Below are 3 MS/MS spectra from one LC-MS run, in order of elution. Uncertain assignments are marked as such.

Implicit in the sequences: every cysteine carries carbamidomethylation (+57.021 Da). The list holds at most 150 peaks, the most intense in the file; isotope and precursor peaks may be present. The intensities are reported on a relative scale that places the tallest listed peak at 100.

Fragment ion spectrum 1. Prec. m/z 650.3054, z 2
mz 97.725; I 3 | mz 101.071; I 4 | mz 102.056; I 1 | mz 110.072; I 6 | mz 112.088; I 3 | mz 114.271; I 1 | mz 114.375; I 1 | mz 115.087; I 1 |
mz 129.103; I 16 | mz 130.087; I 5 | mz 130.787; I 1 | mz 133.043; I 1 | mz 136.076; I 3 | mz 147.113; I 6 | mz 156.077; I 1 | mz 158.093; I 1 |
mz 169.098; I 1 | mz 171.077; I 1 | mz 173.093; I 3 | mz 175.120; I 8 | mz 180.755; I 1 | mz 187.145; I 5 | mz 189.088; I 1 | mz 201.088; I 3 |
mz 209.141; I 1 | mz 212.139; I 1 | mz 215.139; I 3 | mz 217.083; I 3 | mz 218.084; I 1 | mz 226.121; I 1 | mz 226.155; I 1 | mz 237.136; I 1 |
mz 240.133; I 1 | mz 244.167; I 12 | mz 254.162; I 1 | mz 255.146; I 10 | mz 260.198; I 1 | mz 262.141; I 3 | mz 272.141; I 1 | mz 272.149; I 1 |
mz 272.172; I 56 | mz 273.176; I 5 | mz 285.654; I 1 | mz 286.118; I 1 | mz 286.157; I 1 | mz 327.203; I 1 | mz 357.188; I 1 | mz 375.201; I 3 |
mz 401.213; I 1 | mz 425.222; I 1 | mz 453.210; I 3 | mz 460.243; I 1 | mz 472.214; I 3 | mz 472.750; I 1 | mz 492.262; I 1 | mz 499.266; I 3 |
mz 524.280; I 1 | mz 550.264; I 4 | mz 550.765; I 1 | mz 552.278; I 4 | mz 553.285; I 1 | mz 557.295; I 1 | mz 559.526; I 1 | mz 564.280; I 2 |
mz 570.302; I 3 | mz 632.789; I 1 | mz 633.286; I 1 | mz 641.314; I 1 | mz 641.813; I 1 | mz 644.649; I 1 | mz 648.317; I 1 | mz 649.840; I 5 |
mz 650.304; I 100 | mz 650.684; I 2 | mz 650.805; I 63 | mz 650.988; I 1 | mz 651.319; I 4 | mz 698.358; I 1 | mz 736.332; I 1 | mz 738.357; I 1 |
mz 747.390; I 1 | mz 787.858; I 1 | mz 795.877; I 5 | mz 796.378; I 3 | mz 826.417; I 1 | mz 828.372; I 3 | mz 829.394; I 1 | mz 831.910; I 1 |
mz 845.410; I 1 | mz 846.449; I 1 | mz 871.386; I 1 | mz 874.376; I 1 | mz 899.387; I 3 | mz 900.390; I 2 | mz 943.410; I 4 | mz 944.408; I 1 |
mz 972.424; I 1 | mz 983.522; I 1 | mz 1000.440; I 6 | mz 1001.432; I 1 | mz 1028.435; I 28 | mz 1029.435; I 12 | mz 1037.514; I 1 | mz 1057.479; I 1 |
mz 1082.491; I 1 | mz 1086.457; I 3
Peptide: AERDTYYEPR (high)
PTMs: none | Error: +5.5 ppm | Matched intensity: 68% | Cleavage: one end was not made by the enzyme
Assignments:
prec++ 650.30
prec++ isotope 650.81
y2+ 272.17
b8+ 1028.44
b8+ isotope 1029.44
y2-NH3+ 255.15
y1+ 175.12
a8+ 1000.44
y2+ isotope 273.18
y8++ 550.26
y7+ 943.41
b7+ 899.39
imm(R-NH3) 112.09
b2+ 201.09
a2+ 173.09
int. DT 217.08
imm(Y) 136.08
b4+ 472.21
b7+ isotope 900.39
y4+ 564.28
y8++ isotope 550.77
y8-NH3+ 1082.49
y1-NH3+ 158.09
y3+ 401.21
b3+ 357.19
int. DT-CO 189.09
imm(E) 102.06
b6+ 736.33
y7+ isotope 944.41
y2-H2O+ 254.16
int. DT isotope 218.08

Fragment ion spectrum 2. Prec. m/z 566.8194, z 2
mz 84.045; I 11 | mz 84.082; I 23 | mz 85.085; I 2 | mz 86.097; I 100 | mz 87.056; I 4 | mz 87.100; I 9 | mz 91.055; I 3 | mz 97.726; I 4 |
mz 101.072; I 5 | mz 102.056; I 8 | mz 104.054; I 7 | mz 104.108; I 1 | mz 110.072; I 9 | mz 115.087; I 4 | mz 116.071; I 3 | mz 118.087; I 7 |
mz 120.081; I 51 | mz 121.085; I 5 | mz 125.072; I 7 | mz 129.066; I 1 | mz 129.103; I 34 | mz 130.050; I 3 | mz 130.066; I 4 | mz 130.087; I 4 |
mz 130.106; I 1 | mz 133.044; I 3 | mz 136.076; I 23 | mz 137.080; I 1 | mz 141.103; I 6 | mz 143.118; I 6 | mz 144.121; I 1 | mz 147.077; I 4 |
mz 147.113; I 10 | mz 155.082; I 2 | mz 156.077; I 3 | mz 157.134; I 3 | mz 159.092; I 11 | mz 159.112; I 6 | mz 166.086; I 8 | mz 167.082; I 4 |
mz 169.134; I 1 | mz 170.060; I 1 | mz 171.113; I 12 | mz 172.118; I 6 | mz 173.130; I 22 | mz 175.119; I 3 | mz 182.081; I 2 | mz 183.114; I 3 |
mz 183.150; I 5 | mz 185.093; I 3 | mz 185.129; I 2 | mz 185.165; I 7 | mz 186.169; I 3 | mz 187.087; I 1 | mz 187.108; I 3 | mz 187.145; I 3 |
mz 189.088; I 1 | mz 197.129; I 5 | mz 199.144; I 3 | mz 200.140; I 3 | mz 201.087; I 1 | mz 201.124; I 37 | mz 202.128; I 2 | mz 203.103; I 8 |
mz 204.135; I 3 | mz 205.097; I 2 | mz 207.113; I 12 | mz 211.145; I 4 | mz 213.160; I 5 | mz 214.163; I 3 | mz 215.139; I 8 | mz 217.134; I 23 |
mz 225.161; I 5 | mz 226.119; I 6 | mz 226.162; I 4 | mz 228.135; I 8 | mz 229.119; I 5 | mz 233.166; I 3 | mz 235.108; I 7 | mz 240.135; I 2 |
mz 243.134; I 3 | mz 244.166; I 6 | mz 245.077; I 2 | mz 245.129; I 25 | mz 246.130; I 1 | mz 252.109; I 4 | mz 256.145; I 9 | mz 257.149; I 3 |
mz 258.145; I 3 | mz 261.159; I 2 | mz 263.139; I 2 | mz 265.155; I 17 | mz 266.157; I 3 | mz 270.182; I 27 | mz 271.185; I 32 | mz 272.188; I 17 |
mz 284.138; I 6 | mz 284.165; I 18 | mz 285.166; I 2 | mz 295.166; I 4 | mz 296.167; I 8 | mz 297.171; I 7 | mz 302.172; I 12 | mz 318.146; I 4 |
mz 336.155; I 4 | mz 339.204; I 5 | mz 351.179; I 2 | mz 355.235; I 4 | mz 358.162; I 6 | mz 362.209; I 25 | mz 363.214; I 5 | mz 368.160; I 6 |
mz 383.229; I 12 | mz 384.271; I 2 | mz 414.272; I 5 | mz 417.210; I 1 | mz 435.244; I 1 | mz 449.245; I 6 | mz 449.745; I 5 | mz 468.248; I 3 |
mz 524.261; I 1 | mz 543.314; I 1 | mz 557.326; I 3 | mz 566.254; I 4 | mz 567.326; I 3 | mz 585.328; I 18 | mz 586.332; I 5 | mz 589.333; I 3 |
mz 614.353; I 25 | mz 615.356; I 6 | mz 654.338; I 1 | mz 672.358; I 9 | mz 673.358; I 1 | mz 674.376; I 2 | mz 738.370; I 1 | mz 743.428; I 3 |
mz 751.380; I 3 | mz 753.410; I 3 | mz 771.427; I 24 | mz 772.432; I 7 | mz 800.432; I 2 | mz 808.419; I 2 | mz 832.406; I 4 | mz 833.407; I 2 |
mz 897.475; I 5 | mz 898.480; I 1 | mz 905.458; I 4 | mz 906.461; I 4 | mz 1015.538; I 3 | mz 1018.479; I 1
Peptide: SVKVEEVPFV (medium)
Assignments:
imm(F) 120.08
y3+ 362.21
b7+ 771.43
imm(K-NH3) 84.08
y2+ 265.16
imm(E-H2O) 84.05
b6+ 672.36
imm(E) 102.06
b7+ isotope 772.43
y1+ 118.09
a2+ 159.11
b4+ 414.27
y3+ isotope 363.21
imm(F) isotope 121.09
b2+ 187.11
y2+ isotope 266.16
a7+ 743.43
b7-H2O+ 753.41
imm(K-NH3) isotope 85.09
b5+ 543.31
b6+ isotope 673.36

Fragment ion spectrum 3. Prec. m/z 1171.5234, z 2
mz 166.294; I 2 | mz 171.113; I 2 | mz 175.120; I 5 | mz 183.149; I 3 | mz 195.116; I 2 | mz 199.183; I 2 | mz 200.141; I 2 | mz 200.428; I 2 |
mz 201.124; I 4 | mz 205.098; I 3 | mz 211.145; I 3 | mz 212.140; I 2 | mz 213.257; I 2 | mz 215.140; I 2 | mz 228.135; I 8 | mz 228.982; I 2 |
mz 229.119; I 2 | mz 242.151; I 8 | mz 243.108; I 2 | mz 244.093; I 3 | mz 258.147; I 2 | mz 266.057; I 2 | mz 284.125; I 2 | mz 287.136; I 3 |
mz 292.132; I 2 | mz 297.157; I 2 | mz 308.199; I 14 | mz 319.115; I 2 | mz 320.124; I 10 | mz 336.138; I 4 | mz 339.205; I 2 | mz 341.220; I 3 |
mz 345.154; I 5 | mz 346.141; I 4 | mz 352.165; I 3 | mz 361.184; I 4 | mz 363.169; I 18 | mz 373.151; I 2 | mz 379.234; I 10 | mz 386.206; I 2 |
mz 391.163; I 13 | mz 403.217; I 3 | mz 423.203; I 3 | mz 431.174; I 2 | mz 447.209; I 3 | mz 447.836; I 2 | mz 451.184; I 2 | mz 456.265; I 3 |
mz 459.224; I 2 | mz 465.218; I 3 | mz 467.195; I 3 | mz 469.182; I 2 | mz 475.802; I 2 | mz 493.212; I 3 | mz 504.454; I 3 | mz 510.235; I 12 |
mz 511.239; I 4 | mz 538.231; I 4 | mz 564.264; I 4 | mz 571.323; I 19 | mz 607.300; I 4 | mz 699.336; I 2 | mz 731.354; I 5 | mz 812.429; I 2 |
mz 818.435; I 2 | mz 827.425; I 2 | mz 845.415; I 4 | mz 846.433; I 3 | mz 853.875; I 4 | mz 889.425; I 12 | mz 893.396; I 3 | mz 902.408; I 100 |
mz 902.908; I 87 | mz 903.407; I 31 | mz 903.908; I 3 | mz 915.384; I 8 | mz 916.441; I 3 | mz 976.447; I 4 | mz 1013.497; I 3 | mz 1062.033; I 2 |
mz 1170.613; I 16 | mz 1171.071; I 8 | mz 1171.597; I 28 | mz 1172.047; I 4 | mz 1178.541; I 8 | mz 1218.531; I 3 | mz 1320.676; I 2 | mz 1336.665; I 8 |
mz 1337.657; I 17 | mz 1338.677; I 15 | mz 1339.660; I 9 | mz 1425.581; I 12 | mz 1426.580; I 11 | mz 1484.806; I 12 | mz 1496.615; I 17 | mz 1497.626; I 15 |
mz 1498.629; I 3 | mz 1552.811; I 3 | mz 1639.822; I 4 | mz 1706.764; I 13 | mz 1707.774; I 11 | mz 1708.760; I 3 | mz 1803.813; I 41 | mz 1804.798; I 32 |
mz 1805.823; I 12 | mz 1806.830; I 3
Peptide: ADGFFPPIASCSSDSACPLGER with an M+1 precursor (high)
PTMs: only the fixed ones | Matched intensity: 61% | Source protein: Uncharacterized protein (NEMVEDRAFT_v1g240491, A7RT60)
Assignments:
y17++ 902.41
y17++ isotope 902.91
y17+ 1803.81
y17++ 2nd isotope 903.41
y5+ 571.32
a4+ 363.17
y14+ 1496.62
y14+ isotope 1497.63
int. PPI 308.20
y16+ 1706.76
b4+ 391.16
y8+ 889.43
a5+ 510.24
y13+ 1425.58
y16+ isotope 1707.77
y13+ isotope 1426.58
int. PPIA 379.23
int. DGF 320.12
y6+ 731.35
y1+ 175.12
b5+ 538.23
b8+ 845.42
y3+ 361.18
a5+ isotope 511.24
y16++ 853.88
int. DGFF 467.20
y17++ 3rd isotope 903.91
y4-H2O+ 456.27
int. GF 205.10
b3+ 244.09
y14+ 2nd isotope 1498.63
y2-NH3+ 287.14
y17-H2O++ 893.40
int. PI 211.15
int. GFF 352.17
int. PI-CO 183.15
b4-H2O+ 373.15
int. LG 171.11
int. PP 195.12

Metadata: Organism of origin: Nematostella vectensis. The sample: material: whole polyps (3 females pooled); strain: North Carolina population; treatment: control (20 °C, normal conditions). Enzymatic digestion was performed using trypsin. The peptide ions were fragmented by HCD; the mass spectrometer was Q Exactive.